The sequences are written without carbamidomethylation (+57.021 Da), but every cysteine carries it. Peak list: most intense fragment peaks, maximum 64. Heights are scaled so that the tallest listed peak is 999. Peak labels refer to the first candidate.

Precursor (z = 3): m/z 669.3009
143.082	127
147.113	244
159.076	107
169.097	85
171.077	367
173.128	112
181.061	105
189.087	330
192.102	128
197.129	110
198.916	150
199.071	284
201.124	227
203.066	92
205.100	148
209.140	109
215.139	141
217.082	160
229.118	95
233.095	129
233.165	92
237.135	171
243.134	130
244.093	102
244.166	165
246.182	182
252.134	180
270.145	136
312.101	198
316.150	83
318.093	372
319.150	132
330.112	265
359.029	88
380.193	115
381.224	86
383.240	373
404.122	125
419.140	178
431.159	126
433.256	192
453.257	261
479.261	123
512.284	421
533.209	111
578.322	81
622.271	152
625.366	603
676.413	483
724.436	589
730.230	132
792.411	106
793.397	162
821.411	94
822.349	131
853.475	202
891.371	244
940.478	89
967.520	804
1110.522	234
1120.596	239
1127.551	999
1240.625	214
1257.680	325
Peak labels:
- 147.113: y1
- 189.087: a2
- 199.071: b2-H2O
- 201.124: int. DL-CO
- 203.066: int. SD
- 205.100: int. MT-CO
- 209.140: int. HV-CO
- 215.139: int. LE-CO
- 217.082: b2
- 229.118: int. DL
- 233.095: int. MT
- 237.135: int. HV
- 243.134: int. LE
- 244.093: int. NE
- 246.182: y2
- 318.093: int. SDD
- 330.112: b3-H2O
- 380.193: int. LEH
- 383.240: y3
- 404.122: int. CNE
- 419.140: int. TSDD
- 431.159: b4-H2O
- 479.261: int. VLEH
- 512.284: y4
- 625.366: y5
- 724.436: y6
- 853.475: y7
- 967.520: y8
- 1110.522: y9-NH3
- 1127.551: y9
- 1240.625: y10
Candidates, best first:
1. ESMTSDDLCNEVLEHVK (prob. 99%)
Mods: only the fixed ones
Cleavages seen: 11 of 16
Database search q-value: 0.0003

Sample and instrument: The sample was prepared from Schistosoma mansoni. Conditions of this sample: material: esophageal fragment; time: adult, 45 days after mouse infection. The digest was prepared with trypsin.